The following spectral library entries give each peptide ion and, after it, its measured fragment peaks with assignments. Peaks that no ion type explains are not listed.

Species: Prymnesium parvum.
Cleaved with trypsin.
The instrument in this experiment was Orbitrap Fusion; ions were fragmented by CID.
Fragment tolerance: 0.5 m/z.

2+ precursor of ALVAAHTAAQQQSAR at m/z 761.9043
m/z:333.1, y:0.07, label:y3+
m/z:426.4, y:0.08, label:b5+
m/z:461.4, y:0.06, label:y4+
m/z:549.4, y:0.21, label:y10++
m/z:563.3, y:0.23, label:b6+
m/z:584.8, y:0.07, label:y11++
m/z:589.4, y:0.11, label:y5+
m/z:611.5, y:0.08, label:y12-H2O++
m/z:664.3, y:0.25, label:b7+
m/z:669.9, y:0.10, label:y13++
m/z:717.5, y:0.27, label:y6+ or b8-H2O+
m/z:735.5, y:0.10, label:b8+
m/z:752.9, y:1.00, label:precursor-H2O++
m/z:788.4, y:0.23, label:y7+
m/z:806.5, y:0.12, label:b9+
m/z:859.6, y:0.36, label:y8+
m/z:934.6, y:0.07, label:b10+
m/z:960.5, y:0.72, label:y9+
m/z:1062.5, y:0.08, label:b11+
m/z:1097.6, y:0.49, label:y10+
m/z:1168.6, y:0.16, label:y11+
m/z:1173.7, y:0.06, label:b12-NH3+
m/z:1190.8, y:0.13, label:b12+
Conf.: very strong

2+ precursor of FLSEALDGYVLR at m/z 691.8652
m/z:233.2, y:0.26, label:a2+
m/z:261.2, y:0.25, label:b2+
m/z:387.3, y:0.12, label:y3+
m/z:607.5, y:0.34, label:y5+
m/z:643.4, y:0.17, label:b6-H2O+
m/z:661.4, y:0.15, label:b6+
m/z:682.9, y:1.00, label:precursor-H2O++
m/z:722.4, y:0.41, label:y6+
m/z:776.4, y:0.14, label:b7+
m/z:835.4, y:0.34, label:y7+
m/z:906.4, y:0.44, label:y8+
m/z:1095.3, y:0.15, label:b10+
m/z:1122.6, y:0.69, label:y10+
Conf.: very strong

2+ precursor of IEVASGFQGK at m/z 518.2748
m/z:215.1, y:0.24, label:a2+
m/z:243.1, y:0.69, label:b2+
m/z:332.2, y:0.06, label:y3+
m/z:342.1, y:0.21, label:b3+
m/z:413.2, y:0.17, label:b4+
m/z:479.2, y:0.06, label:y4+
m/z:500.4, y:0.23, label:b5+
m/z:501.3, y:0.10, label:b5+ 13C
m/z:536.4, y:0.19, label:y5+
m/z:537.4, y:0.07, label:y5+ 13C
m/z:606.3, y:0.36, label:y6-NH3+
m/z:607.2, y:0.13, label:y6-NH3+ 13C
m/z:623.3, y:0.32, label:y6+
m/z:624.4, y:0.10, label:y6+ 13C
m/z:694.4, y:0.43, label:y7+
m/z:695.4, y:0.20, label:y7+ 13C
m/z:775.4, y:0.06, label:y8-H2O+
m/z:793.4, y:1.00, label:y8+
m/z:794.4, y:0.50, label:y8+ 13C
m/z:832.4, y:0.05, label:b8+
Conf.: very strong

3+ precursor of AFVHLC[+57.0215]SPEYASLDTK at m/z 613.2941
m/z:248.2, y:0.13, label:y2+
m/z:363.2, y:0.08, label:y3+
m/z:399.3, y:0.16, label:y7++ or b7-H2O++
m/z:408.2, y:0.08, label:b7++
m/z:455.2, y:0.07, label:b4+
m/z:456.7, y:0.08, label:b8++
m/z:476.3, y:0.20, label:y4+
m/z:503.3, y:0.14, label:y9-H2O++
m/z:512.2, y:0.71, label:y9++
m/z:521.2, y:0.43, label:b9++
m/z:555.7, y:0.12, label:y10++
m/z:563.4, y:0.86, label:y5+
m/z:602.9, y:0.56, label:b10++
m/z:634.3, y:1.00, label:y6+
m/z:638.2, y:0.30, label:b11++
m/z:681.8, y:0.11, label:b12++
m/z:728.4, y:0.23, label:b6+
m/z:795.9, y:0.17, label:b14++
m/z:797.4, y:0.89, label:y7+
m/z:810.3, y:0.14, label:y14++
m/z:815.4, y:0.65, label:b7+
m/z:926.5, y:0.09, label:y8+
m/z:1041.4, y:0.35, label:b9+
Conf.: very strong

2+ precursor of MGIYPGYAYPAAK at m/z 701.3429
m/z:274.2, y:0.02, label:a3+
m/z:302.2, y:0.20, label:b3+
m/z:386.3, y:0.09, label:y4+
m/z:437.2, y:0.15, label:a4+
m/z:465.2, y:0.18, label:b4+
m/z:469.3, y:0.05, label:y9++
m/z:549.2, y:0.04, label:y5+
m/z:550.8, y:0.09, label:y10++
m/z:562.3, y:0.02, label:b5+
m/z:620.4, y:0.05, label:y6+
m/z:692.4, y:0.06, label:precursor-H2O++
m/z:782.3, y:0.02, label:b7+
m/z:840.4, y:0.03, label:y8+
m/z:937.5, y:1.00, label:y9+
m/z:938.6, y:0.02, label:y9+ 13C
m/z:1016.5, y:0.06, label:b9+
m/z:1100.5, y:0.14, label:y10+
Conf.: very strong